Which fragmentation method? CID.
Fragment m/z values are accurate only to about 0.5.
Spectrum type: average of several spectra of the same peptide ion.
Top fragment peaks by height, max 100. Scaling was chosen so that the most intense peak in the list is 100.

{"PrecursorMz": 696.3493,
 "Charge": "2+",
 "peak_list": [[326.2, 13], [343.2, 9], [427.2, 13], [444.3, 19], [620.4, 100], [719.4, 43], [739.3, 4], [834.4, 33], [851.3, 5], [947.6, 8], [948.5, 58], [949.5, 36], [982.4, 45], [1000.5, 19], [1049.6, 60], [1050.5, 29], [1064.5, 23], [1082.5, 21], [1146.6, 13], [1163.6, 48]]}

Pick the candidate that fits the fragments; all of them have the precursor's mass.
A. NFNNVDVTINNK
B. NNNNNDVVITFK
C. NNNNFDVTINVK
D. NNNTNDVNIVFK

D - NNNTNDVNIVFK.

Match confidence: 99%
Peak identities:
y5	620.4
y6	719.4
y7	834.4
y8	948.5
y9	1049.6
y10	1163.6
b3	343.2
b4	444.3
y10-NH3	1146.6
b3-NH3	326.2
b4-NH3	427.2
b9-NH3	982.4
y8 iso1	949.5
y9 iso1	1050.5